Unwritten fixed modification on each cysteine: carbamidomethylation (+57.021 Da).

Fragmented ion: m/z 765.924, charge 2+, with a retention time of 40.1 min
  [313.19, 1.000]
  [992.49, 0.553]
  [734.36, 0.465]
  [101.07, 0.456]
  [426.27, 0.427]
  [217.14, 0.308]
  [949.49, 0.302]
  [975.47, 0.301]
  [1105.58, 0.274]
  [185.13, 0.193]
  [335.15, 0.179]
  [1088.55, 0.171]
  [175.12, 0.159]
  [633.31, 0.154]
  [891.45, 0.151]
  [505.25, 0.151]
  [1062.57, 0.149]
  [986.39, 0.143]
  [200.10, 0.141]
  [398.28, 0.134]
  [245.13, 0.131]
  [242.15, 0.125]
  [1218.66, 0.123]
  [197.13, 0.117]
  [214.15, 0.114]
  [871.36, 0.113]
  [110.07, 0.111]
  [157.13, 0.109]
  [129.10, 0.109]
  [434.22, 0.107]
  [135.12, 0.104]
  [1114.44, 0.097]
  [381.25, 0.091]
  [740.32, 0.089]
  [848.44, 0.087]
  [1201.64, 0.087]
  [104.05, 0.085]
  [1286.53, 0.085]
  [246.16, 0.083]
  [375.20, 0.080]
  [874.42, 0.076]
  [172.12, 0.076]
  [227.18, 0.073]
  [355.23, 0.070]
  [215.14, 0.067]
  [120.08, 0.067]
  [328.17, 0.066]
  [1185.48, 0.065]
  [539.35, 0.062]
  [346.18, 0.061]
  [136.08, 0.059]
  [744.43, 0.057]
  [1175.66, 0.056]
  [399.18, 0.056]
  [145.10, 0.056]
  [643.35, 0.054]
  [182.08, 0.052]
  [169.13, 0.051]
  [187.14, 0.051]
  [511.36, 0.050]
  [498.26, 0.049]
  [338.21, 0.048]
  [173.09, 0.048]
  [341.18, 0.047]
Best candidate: LAQLITR[Deamidated]TQAVCR, probability 45%; alternatively LAQIITR[Deamidated]TQAVCR, probability 45%
The sequence fits with Ile and with Leu.
Identified fragments for the leading candidate: 313.19 (b3), 992.49 (y8), 734.36 (y6), 101.07 (Q immonium), 426.27 (b4), 975.47 (y8-NH3), 1105.58 (y9), 185.13 (b2), 335.15 (y2), 1088.55 (y9-NH3), 175.12 (y1), 633.31 (y5), 891.45 (y7), 505.25 (y4), 200.10 (AQ internal), 398.28 (a4), 242.15 (QL internal), 1218.66 (y10), 197.13 (IT-H2O internal), 214.15 (QL-CO internal), 157.13 (a2), 434.22 (y3), 1201.64 (y10-NH3), 874.42 (y7-NH3), 227.18 (LI internal), 355.23 (QLI internal), 215.14 (IT internal), 539.35 (b5), 187.14 (IT-CO internal), 511.36 (a5)

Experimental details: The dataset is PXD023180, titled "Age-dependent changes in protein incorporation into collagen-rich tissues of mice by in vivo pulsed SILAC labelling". Sample: Mus musculus. Recorded for this sample: treatment: pulsed SILAC heavy lysine diet. Protease used: trypsin. MS/MS fragmentation: HCD.